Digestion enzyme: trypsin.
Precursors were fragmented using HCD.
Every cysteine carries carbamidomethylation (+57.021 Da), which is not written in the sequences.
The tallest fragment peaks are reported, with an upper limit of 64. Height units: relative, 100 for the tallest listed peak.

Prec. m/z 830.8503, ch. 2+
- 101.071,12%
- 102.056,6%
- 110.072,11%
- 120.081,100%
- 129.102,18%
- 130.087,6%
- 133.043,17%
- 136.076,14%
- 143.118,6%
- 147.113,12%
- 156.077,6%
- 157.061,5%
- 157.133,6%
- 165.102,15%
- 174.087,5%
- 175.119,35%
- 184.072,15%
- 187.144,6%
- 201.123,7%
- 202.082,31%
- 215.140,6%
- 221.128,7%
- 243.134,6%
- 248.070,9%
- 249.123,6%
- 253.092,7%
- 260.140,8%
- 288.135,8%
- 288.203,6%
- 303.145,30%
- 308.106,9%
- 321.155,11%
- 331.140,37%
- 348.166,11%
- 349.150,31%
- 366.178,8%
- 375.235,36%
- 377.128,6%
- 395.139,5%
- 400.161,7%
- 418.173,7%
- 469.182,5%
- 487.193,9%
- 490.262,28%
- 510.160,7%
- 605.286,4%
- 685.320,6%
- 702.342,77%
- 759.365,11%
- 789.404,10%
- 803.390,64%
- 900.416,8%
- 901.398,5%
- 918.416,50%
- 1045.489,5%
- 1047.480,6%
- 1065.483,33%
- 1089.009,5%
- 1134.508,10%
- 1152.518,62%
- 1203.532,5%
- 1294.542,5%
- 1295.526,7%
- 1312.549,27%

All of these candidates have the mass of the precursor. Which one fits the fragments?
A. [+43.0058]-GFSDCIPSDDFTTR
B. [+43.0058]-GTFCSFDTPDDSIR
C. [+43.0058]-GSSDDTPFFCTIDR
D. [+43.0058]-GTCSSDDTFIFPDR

Option B. Matching b and y ions: 1 for A, 13 for B, 1 for C and 2 for D.

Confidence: almost certain
Assignments: y1 at 175.119, y2 at 288.203, y3 at 375.235, y4 at 490.262, y5 at 605.286, y6 at 702.342, y7 at 803.390, y8 at 918.416, y9 at 1065.483, y10 at 1152.518, y11 at 1312.549, b2 at 202.082, b3 at 349.150, y6-NH3 at 685.320, y8-NH3 at 901.398, y9-H2O at 1047.480, y10-H2O at 1134.508, y11-H2O at 1294.542, y11-NH3 at 1295.526, b2-H2O at 184.072, b3-H2O at 331.140, a2 at 174.087, a3 at 321.155, SI internal at 201.123, TF-CO internal at 221.128, CS internal at 248.070, TF internal at 249.123, FC internal at 308.106, FCS-H2O internal at 377.128, FCS internal at 395.139, F immonium at 120.081, C(cam) immonium at 133.043